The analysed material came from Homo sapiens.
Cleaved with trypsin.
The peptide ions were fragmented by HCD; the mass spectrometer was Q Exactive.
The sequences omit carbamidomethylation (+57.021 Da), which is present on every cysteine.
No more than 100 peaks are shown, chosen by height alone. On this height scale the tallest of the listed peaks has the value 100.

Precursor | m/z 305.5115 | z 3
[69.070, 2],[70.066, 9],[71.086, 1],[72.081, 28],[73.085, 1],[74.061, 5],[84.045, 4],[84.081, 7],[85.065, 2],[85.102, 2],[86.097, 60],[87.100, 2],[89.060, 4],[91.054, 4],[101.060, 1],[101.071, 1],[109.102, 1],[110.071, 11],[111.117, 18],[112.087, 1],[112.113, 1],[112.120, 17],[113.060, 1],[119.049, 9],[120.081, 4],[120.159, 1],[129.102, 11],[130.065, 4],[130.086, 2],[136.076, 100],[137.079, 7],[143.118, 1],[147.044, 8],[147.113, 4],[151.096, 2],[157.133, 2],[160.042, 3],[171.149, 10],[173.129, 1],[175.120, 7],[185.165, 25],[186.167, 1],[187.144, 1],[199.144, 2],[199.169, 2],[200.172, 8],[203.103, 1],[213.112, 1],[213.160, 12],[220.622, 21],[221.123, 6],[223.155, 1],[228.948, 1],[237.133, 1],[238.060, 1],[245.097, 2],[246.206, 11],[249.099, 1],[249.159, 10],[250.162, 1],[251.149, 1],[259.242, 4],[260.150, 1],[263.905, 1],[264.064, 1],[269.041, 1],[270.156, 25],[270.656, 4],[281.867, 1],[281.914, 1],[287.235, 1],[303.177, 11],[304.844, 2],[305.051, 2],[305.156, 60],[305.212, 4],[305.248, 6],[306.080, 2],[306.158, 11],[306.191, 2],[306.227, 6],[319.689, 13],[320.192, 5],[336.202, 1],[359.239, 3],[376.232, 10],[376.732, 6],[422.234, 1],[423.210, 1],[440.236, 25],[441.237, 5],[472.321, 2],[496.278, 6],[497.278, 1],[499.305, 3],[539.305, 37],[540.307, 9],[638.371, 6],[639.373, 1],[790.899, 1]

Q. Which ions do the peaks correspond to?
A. 175.120 y1 +R, 303.177 y2 +Q, 440.236 y3 +H, 220.622 y3^2, 539.305 y4 +V, 270.156 y4^2, 638.371 y5 +V, 319.689 y5^2, 376.232 y6^2 +L, 423.210 y3-NH3, 249.159 a2, 171.149 internal-VV-CO, 185.165 internal-LV-CO, 199.144 internal-VV, 213.160 internal-LV, 237.133 internal-VH, 336.202 internal-VVH, 72.081 imm(V), 84.045 imm(Q-NH3), 86.097 imm(L/I), 101.071 imm(Q), 110.071 imm(H), 112.087 imm(R-NH3), 136.076 imm(Y), 73.085 imm(V) isotope, 87.100 imm(L/I) isotope, 137.079 imm(Y) isotope, 186.167 internal-LV-CO isotope, 221.123 y3^2 isotope, 250.162 a2 isotope, 270.656 y4^2 isotope, 320.192 y5^2 isotope, 376.732 y6^2 isotope, 441.237 y3 isotope, 540.307 y4 isotope, 639.373 y5 isotope

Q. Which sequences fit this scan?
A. YLVVHQR
Probability correct: 99%

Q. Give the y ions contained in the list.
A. y1, y2, y3, y4, y5 and y6.